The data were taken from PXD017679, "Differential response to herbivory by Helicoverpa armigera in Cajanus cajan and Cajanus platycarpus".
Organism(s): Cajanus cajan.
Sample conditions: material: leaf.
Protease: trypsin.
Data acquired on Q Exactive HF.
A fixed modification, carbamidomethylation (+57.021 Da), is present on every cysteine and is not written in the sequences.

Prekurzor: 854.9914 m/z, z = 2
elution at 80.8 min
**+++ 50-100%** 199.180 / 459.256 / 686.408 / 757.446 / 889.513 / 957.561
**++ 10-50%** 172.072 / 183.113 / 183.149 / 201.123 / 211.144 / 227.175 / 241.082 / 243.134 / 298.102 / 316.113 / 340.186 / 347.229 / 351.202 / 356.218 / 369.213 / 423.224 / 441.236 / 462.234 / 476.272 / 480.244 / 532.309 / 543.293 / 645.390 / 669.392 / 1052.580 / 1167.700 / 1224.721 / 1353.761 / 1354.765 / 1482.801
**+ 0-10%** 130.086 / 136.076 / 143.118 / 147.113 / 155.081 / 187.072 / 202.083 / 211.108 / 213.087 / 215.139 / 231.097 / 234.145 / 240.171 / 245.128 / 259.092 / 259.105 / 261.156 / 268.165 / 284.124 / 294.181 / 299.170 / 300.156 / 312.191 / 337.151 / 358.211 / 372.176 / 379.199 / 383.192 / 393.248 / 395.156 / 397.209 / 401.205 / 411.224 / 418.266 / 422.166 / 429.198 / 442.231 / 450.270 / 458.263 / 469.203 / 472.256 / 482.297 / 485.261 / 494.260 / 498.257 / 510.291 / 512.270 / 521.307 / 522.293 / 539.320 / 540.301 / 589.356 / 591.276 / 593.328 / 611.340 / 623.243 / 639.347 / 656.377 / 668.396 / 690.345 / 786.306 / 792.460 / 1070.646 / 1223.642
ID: IIEEGPITVAPIETVK
Chance of being right: 0.99
Other contenders: none
Molecular formula: C78H133N17O25; Theoretical neutral mass: 1707.9659 Da; Mass error: +1.4 ppm; Explained intensity: 65%; Organism: Cajanus cajan
Marked peaks: [(130.086, "y(1)-NH3"), (147.113, "y(1)"), (155.081, "internal-GP"), (183.113, "internal-TV-H2O"), (183.149, "internal-PI-CO"), (187.072, "internal-EG"), (199.180, "a(2)"), (201.123, "internal-TV"), (211.144, "internal-PI"), (213.087, "internal-ET-H2O"), (215.139, "internal-IT"), (227.175, "b(2)"), (231.097, "internal-ET"), (241.082, "internal-EE-H2O"), (243.134, "internal-IE"), (259.092, "internal-EE"), (268.165, "internal-GPI"), (284.124, "internal-EGP"), (294.181, "internal-PIT-H2O"), (298.102, "internal-EEG-H2O"), (312.191, "internal-PIT"), (316.113, "internal-EEG"), (340.186, "internal-PIE"), (347.229, "y(3)"), (356.218, "b(3)"), (369.213, "internal-GPIT"), (372.176, "internal-IEE"), (397.209, "internal-EGPI"), (411.224, "internal-APIE"), (429.198, "internal-IEEG"), (441.236, "internal-PIET"), (458.263, "y(4)-H2O"), (476.272, "y(4)"), (482.297, "internal-PITVA"), (485.261, "b(4)"), (540.301, "internal-PIETV"), (589.356, "y(5)"), (668.396, "y(6)-H2O"), (686.408, "y(6)"), (757.446, "y(7)"), (957.561, "y(9)"), (1070.646, "y(10)"), (1167.700, "y(11)"), (1224.721, "y(12)"), (1353.761, "y(13)"), (1354.765, "y(13) M+1"), (1482.801, "y(14)")]